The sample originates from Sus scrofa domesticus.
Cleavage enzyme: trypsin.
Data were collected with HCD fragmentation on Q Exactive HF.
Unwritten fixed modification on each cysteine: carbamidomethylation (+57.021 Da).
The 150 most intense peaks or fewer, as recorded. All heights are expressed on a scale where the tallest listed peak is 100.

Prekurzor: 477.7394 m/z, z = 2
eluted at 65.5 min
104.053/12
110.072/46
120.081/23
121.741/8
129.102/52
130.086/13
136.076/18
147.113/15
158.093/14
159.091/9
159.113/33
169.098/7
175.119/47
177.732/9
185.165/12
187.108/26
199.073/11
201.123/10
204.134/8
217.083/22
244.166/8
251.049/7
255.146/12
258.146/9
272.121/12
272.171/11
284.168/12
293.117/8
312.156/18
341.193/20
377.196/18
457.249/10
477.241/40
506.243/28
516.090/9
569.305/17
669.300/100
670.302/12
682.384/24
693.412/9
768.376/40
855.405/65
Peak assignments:
* 175.119 = y1
* 377.196 = y3
* 506.243 = y4
* 669.300 = y5
* 768.376 = y6
* 855.405 = y7
* 187.108 = b2
* 158.093 = y1-NH3
* 169.098 = b2-H2O
* 159.113 = a2
* 104.053 = immonium M
* 136.076 = immonium Y
* 670.302 = y5 M+1
Match: VSVYEAMR (very high, 99%)
Calculated monoisotopic mass: 953.4641 Da; Mass error: +0.2 ppm; Share of listed intensity explained: 47%; Cleavages seen: 6 of 7; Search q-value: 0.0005; Measured neutral mass: 953.464 Da; Order not shown by the fragments: A6-M7